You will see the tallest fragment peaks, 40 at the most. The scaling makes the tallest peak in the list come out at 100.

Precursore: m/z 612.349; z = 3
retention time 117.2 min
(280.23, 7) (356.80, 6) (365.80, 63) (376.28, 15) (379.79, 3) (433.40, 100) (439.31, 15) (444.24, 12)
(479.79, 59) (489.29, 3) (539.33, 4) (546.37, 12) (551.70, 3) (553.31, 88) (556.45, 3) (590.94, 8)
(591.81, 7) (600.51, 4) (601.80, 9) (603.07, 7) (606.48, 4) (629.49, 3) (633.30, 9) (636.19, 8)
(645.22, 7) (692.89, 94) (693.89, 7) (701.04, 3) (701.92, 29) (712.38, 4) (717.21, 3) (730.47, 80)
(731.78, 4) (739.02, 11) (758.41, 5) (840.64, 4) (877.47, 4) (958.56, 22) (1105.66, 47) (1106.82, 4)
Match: [TMT6plex]-AGSLAEEAFPSLGK[TMT6plex]
Estimated probability: 99%
PTMs: a TMT 6/10/11-plex tag on the N-terminus and a TMT 6/10/11-plex tag on K14
Molecular formula: C77[13C]8H137N17[15N]2O25
Cleavages seen: 9 of 13
Organism: Paratrimastix pyriformis
Measured neutral mass: 1834.025 Da
Order not fixed by the main ion series: A1-A5
Identified fragments: y1 +K[TMT6plex] (376.28) | y2 +G (433.40) | y3 +L (546.37) | y4 +S (633.30) | y5 +P (730.47) | y5++ (365.80) | y6 +F (877.47) | y6++ (439.31) | y8++ +EA (539.33) | b5 (629.49) | b6 +E (758.41) | b7++ +E (444.24) | b8 +A (958.56) | b8++ (479.79) | b9 +F (1105.66) | b9++ (553.31) | b10++ +P (601.80) | b12++ +SL (701.92) | y5-H2O (712.38) | b11-H2O++ (636.19) | b12-H2O++ (692.89) | precursor-H2O+++ (606.48) | b9 13C (1106.82)

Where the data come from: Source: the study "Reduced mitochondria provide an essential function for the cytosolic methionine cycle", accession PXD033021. Organism(s): Paratrimastix pyriformis. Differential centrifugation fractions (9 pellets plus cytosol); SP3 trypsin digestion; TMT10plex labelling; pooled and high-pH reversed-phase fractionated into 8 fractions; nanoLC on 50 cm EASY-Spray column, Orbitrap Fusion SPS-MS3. Sample conditions: material: cells; tmt channels: differential centrifugation subcellular fractions (LOPIT). Digestion was done with trypsin. Recorded with CID fragmentation (instrument: Orbitrap Fusion). Low-resolution MS/MS; allow 0.5 m/z on fragment masses.